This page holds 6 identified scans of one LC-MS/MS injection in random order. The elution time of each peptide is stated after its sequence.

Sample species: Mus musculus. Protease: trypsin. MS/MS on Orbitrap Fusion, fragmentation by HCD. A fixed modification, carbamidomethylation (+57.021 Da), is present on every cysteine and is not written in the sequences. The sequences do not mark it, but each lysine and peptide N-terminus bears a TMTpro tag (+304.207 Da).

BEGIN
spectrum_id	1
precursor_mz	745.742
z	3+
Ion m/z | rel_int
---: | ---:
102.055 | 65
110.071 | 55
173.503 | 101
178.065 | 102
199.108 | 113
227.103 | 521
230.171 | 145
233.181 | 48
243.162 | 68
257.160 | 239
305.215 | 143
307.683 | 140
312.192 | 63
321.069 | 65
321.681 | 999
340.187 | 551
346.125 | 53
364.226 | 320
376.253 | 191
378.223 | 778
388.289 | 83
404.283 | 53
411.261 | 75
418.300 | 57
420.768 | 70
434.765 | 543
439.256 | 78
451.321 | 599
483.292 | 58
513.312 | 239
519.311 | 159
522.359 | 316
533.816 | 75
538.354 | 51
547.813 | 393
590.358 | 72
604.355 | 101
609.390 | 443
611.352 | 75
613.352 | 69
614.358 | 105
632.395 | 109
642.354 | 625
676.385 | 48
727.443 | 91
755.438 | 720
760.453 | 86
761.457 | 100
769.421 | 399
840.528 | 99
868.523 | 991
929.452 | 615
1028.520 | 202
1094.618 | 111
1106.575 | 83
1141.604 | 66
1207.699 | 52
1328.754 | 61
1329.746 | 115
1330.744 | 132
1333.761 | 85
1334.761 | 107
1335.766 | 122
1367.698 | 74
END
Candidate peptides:
  AHEILPELVCCSAK (0.99)
Fragment annotation: y1 451.321; y2 522.359; y3 609.390; y4 769.421; y5 929.452; y6 1028.520; y7 1141.604; y9 1367.698; b1 376.253; b2 513.312; b2++ 257.160; b3 642.354; b3++ 321.681; b4 755.438; b4++ 378.223; b5 868.523; b5++ 434.765; b6++ 483.292; b7 1094.618; b7++ 547.813; b8 1207.699; b8++ 604.355; a3 614.358; a4 727.443; a5 840.528; PE-CO internal 199.108; PE internal 227.103; CC internal 321.069; LPE internal 340.187; PELV internal 439.256; imm. E 102.055; imm. H 110.071; whole tag 305.215
RT: 137.9 min

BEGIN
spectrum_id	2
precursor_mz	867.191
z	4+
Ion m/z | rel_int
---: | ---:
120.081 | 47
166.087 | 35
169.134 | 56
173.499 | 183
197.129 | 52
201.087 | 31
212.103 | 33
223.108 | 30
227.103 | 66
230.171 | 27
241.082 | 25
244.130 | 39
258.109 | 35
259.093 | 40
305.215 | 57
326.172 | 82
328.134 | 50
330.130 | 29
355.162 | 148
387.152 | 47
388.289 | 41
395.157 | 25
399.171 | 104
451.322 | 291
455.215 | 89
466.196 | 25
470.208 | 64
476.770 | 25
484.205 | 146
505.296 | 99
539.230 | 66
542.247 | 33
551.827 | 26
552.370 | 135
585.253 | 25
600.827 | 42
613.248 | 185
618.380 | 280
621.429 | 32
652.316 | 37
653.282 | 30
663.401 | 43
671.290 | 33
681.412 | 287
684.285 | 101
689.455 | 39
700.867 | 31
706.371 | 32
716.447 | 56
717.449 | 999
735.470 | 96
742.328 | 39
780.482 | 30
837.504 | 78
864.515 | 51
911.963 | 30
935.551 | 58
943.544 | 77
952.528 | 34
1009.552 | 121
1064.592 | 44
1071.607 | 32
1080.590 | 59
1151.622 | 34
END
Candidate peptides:
  AELVPEQEEAMLPVEESEAAGDGVETK (0.99)
Fragment annotation: y1 451.322; y2 552.370; y3 681.412; y4 780.482; y5 837.504; y6 952.528; y6++ 476.770; y7 1009.552; y8 1080.590; y9 1151.622; b2 505.296; b3 618.380; b4 717.449; b6 943.544; b7 1071.607; y3-H2O 663.401; a4 689.455; VP-CO internal 169.134; VP internal 197.129; EA internal 201.087; PE internal 227.103; EE-H2O internal 241.082; EQ internal 258.109; EE internal 259.093; VPE internal 326.172; EEA internal 330.130; PEQ internal 355.162; EQE internal 387.152; PVEE internal 455.215; PEQE internal 484.205; PVEES internal 542.247; PEQEE internal 613.248; PVEESE internal 671.290; PEQEEA internal 684.285; whole tag 305.215
RT: 245.4 min

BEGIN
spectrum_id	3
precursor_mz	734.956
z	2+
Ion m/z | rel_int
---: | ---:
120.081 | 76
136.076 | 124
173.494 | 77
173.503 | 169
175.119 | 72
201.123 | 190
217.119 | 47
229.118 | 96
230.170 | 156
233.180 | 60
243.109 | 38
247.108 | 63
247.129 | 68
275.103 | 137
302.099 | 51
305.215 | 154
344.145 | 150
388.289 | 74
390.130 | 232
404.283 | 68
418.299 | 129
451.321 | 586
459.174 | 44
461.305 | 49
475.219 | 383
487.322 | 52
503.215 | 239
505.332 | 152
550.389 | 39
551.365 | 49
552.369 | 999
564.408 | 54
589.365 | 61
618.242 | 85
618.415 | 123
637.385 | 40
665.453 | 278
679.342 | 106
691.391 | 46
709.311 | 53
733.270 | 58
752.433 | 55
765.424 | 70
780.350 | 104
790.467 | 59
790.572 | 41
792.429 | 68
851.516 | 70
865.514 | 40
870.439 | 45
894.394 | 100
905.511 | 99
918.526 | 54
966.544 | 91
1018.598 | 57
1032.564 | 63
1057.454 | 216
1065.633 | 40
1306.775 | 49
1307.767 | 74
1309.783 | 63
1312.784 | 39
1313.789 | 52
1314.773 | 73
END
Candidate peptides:
  VCDLLLK (0.95)
Fragment annotation: y1 451.321; y2 564.408; y4 790.572; y6 1065.633; b1 404.283; b3 679.342; b4 792.429; b5 905.511; b6 1018.598; whole tag 305.215
RT: 189.4 min

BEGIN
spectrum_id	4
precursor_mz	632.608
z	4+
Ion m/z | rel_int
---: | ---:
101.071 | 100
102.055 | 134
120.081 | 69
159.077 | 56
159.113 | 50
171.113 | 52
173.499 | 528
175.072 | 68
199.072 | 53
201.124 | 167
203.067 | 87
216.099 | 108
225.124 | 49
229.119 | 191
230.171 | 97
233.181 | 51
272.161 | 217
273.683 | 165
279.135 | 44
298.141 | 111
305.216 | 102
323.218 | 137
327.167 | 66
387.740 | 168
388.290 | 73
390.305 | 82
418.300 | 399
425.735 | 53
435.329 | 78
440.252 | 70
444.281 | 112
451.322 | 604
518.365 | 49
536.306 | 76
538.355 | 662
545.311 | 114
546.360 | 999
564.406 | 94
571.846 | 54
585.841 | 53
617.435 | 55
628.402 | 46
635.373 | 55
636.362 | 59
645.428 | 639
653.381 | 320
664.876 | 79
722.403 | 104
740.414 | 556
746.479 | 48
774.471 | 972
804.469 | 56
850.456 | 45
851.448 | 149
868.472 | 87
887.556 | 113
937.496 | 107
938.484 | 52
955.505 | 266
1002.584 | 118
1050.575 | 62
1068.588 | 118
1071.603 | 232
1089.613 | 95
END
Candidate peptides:
  LQVELDSVTGLLSQSDSK (0.99)
Fragment annotation: y1 451.322; y2 538.355; y3 653.381; y4 740.414; y5 868.472; y6 955.505; y7 1068.588; b1 418.300; b2 546.360; b3 645.428; b4 774.471; b5 887.556; b6 1002.584; b7 1089.613; y3-H2O 635.373; y4-H2O 722.403; y5-H2O 850.456; y5-NH3 851.448; y5-H2O++ 425.735; y6-H2O 937.496; y6-NH3 938.484; y7-H2O 1050.575; b3-NH3 628.402; b7-H2O 1071.603; a1 390.305; a2 518.365; a3 617.435; a4 746.479; TG internal 159.077; GL internal 171.113; DS-CO internal 175.072; VT internal 201.124; DS internal 203.067; SQ internal 216.099; VE internal 229.119; TGL internal 272.161; imm. Q 101.071; imm. E 102.055; whole tag 305.216
RT: 296.8 min

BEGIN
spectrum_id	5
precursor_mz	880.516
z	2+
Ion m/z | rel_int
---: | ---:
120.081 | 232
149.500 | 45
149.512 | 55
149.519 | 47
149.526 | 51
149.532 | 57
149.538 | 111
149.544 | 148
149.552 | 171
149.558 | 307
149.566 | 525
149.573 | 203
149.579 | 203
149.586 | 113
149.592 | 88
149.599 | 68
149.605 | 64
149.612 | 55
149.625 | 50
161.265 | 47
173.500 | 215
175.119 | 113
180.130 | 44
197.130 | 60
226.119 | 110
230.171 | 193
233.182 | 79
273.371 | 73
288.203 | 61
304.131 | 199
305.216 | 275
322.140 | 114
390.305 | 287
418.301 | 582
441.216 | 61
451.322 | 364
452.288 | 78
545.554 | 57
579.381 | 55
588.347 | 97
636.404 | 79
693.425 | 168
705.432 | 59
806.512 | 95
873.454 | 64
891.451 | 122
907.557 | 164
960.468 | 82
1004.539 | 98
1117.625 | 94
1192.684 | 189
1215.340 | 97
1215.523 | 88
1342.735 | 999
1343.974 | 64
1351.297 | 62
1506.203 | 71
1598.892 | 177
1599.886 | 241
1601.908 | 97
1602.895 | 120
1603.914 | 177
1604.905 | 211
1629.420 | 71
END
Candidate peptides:
  LPQLLSSESVNLR (0.99)
Fragment annotation: y1 175.119; y2 288.203; y5 588.347; y8 891.451; y9 1004.539; y10 1117.625; y12 1342.735; b1 418.301; a1 390.305; PQLL internal 452.288; whole tag 305.216
RT: 218.4 min

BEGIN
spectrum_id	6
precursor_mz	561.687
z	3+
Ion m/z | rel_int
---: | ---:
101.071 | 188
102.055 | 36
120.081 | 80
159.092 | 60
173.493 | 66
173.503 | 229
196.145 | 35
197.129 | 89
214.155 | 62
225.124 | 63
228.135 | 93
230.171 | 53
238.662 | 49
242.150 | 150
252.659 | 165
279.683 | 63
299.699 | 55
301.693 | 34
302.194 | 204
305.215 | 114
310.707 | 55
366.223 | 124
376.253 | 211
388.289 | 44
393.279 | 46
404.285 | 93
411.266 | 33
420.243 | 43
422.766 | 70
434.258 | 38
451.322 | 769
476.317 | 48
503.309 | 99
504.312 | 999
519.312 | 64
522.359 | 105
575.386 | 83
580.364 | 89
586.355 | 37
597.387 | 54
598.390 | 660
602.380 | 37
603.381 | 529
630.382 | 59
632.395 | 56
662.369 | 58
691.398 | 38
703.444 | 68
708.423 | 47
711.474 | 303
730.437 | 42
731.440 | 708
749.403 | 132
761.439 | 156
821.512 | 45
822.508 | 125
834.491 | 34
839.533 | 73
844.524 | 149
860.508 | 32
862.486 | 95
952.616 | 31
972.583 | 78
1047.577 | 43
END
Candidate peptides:
  AQVQLQLFK (0.99)
Fragment annotation: y1 451.322; y2 598.390; y2++ 299.699; y3 711.474; y4 839.533; y5 952.616; b1 376.253; b2 504.312; b3 603.381; b4 731.440; b5 844.524; b6 972.583; y4-NH3 822.508; b3-NH3 586.355; a2 476.317; a3 575.386; a4 703.444; QL-CO internal 214.155; QV internal 228.135; QL internal 242.150; imm. Q 101.071; imm. F 120.081; whole tag 305.215
Probably mixed in: DVLEVGELAK, charge 3, m/z 561.01; its peaks: b2 519.312; y2 522.359; b3 632.395; b4 761.439; y5 821.512; b5 860.508
RT: 185.9 min